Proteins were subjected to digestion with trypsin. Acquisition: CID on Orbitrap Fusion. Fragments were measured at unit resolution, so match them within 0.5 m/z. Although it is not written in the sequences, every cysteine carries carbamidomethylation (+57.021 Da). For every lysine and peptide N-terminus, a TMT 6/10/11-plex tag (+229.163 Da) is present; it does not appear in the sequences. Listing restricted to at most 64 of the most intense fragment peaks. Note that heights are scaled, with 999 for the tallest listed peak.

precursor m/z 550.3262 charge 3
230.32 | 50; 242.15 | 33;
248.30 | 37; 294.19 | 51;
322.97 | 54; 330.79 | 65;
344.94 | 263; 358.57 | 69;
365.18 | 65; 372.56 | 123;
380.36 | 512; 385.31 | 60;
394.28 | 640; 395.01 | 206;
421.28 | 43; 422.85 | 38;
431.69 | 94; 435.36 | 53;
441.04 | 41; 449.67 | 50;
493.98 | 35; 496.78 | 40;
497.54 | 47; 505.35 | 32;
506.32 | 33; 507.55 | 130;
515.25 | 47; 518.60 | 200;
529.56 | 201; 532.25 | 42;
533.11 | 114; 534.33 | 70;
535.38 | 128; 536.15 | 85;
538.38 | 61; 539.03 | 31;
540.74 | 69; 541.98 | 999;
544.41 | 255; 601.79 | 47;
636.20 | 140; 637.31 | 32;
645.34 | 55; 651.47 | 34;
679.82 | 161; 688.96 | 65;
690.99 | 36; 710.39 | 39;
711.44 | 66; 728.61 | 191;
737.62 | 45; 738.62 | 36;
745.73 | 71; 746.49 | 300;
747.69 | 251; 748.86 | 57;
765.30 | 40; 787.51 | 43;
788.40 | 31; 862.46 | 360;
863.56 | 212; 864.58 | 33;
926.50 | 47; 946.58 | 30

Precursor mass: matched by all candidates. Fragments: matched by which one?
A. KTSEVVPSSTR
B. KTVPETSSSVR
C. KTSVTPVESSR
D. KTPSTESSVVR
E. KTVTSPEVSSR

B. Matching the b and y ions to the spectrum gives 6 for A, 15 for B, 5 for C, 7 for D and 10 for E.

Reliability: confident
Fragment matches:
* 344.94 = b2++
* 394.28 = b3++
* 431.69 = y8++
* 507.55 = b5++
* 535.38 = y5
* 544.41 = precursor-H2O+++
* 636.20 = y6 or b8-H2O++
* 679.82 = b9-H2O++ or b9-NH3++
* 765.30 = y7
* 787.51 = b3
* 862.46 = y8
* 863.56 = y8 M+1